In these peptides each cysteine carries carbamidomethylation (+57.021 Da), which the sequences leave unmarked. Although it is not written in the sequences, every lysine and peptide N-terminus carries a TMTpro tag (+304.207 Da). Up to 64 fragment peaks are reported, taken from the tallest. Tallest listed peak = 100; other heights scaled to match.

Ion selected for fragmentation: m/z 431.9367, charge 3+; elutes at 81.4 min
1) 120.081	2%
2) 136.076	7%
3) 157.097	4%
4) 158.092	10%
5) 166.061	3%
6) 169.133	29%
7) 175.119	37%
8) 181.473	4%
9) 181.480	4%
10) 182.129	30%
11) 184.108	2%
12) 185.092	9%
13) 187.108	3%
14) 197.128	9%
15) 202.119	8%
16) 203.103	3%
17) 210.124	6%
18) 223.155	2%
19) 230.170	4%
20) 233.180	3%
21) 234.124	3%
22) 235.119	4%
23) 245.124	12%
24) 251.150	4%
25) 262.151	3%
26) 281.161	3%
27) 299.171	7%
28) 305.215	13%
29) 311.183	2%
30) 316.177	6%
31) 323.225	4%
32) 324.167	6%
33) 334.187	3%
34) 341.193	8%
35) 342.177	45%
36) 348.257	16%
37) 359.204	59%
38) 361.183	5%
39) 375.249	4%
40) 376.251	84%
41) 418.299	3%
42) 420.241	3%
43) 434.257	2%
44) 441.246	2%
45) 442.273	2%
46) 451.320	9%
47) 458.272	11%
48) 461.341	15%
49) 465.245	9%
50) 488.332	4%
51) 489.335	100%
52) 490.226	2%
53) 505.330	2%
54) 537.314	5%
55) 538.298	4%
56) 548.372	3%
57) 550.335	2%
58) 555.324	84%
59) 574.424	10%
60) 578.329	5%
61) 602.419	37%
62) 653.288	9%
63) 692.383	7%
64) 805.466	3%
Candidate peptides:
1. ALLHPVPSR [0.99]
PTMs: only the fixed ones
Chemical formula: C53[13C]7H101N15[15N]2O14
Calculated monoisotopic mass: 1292.7889 Da
Explained intensity: 78%
Protein: Elongator complex protein 5 (Elp5, Q99L85)
Residues the ladder does not order: none
Explained peaks:
- 175.119: y1
- 262.151: y2
- 359.204: y3
- 458.272: y4
- 555.324: y5
- 692.383: y6
- 805.466: y7
- 376.251: b1
- 489.335: b2
- 602.419: b3
- 158.092: y1-NH3
- 245.124: y2-NH3
- 341.193: y3-H2O
- 342.177: y3-NH3
- 441.246: y4-NH3
- 537.314: y5-H2O
- 538.298: y5-NH3
- 348.257: a1
- 461.341: a2
- 574.424: a3
- 157.097: internal-PS-CO
- 169.133: internal-PV-CO
- 185.092: internal-PS
- 197.128: internal-PV
- 223.155: internal-LH-CO
- 235.119: internal-HP
- 251.150: internal-LH
- 334.187: internal-HPV
- 305.215: whole tag

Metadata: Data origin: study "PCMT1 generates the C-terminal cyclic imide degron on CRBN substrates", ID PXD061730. Species listed for the study: Homo sapiens and Mus musculus. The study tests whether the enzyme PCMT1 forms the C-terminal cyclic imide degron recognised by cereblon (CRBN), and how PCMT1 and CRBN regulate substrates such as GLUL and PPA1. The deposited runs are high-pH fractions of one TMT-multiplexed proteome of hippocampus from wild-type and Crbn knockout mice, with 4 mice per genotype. Experimental condition: run type: fraction series; material: hippocampus; tmt channels: wild type and Crbn knockout mice (4 each); fraction: 4. Protease: trypsin. Fragmentation by HCD; spectra measured on Orbitrap Eclipse.